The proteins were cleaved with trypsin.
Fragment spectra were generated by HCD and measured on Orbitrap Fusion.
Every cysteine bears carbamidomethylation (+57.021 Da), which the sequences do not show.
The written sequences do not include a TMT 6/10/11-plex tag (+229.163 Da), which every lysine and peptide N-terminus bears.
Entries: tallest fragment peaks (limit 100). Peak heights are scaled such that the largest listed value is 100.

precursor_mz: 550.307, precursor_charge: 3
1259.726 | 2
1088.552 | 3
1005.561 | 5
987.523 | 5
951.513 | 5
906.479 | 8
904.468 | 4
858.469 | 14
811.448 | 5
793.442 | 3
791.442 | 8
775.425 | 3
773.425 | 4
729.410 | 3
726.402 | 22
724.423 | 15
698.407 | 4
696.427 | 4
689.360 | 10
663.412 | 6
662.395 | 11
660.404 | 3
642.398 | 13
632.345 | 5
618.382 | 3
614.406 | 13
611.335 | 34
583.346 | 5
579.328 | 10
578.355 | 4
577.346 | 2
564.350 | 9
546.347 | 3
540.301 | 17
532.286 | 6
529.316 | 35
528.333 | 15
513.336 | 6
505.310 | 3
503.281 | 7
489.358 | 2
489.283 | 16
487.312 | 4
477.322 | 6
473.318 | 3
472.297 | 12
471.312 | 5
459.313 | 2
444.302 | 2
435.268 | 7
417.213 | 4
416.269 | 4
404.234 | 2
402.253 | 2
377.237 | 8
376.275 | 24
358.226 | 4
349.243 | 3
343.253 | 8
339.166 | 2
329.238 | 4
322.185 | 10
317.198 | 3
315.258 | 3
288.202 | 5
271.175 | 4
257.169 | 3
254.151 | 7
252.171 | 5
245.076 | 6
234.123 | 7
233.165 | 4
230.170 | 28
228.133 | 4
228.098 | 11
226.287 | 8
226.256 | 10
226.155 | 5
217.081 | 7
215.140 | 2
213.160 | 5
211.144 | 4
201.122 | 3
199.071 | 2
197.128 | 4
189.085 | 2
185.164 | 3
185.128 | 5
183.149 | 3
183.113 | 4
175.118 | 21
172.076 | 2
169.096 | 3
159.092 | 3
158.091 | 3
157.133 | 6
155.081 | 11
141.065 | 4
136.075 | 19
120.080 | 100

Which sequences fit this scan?
* LEGLTDEINFLR (confidence 0.99)

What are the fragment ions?
Imm-F at 120.080; b3+ at 529.316; tag ion at 230.170; y1+ at 175.118; b6+ at 858.469; b4+ at 642.398; a4+ at 614.406; b2+ at 472.297; y5+ at 662.395; b1+ at 343.253; y6+ at 791.442; y7+ at 906.479; y3+ at 435.268; y4-NH3+ at 532.286; b7+ at 987.523; y2+ at 288.202; y2-NH3+ at 271.175; y6-H2O+ at 773.425; y1-NH3+ at 158.091; a1+ at 315.258; a2+ at 444.302

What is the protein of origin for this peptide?
Keratin, type II cytoskeletal 8 (KRT8, P05787), residues 214 to 225.